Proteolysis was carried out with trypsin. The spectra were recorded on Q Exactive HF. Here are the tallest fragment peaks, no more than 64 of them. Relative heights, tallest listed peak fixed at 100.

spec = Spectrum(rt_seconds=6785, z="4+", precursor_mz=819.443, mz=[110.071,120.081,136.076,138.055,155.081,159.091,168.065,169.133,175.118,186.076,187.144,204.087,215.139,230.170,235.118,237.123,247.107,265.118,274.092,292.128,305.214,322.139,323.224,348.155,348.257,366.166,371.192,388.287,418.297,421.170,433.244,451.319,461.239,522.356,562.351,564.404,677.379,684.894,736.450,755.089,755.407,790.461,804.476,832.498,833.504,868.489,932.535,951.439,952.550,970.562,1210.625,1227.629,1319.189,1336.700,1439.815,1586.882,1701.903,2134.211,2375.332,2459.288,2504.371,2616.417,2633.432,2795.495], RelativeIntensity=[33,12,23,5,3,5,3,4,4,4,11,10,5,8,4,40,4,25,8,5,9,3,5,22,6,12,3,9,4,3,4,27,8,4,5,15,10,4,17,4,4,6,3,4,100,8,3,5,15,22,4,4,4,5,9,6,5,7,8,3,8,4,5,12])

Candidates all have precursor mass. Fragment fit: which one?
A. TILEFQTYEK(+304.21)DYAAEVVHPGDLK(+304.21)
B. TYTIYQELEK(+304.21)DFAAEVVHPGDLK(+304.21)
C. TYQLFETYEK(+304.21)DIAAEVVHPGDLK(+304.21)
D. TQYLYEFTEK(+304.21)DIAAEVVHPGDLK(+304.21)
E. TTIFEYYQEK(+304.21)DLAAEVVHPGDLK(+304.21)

Answer: B
Series b and y, matched ions: 8 for A, 14 for B, 8 for C, 7 for D and 7 for E.

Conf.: firm, 99%
Assignments:
  110.071 immonium H
  120.081 immonium F
  136.076 immonium Y
  155.081 int. PG
  187.144 int. TI-CO
  215.139 int. TI
  235.118 int. HP
  237.123 a2
  247.107 b2-H2O
  265.118 b2
  292.128 int. YQ
  305.214 whole tag
  348.155 b3-H2O
  366.166 b3
  371.192 int. QEL
  421.170 int. YQE
  451.319 y1
  461.239 b4-H2O
  562.351 int. EK(+304.21)
  564.404 y2
  677.379 int. EK(+304.21)D
  684.894 y10++
  736.450 y4
  755.089 y15+++
  790.461 int. LEK(+304.21)D
  804.476 int. ELEK(+304.21)
  833.504 y5
  952.550 y6-H2O
  970.562 y6
  1439.815 y11
  1586.882 y12
  1701.903 y13
  2134.211 y14
  2616.417 y18-NH3
  2633.432 y18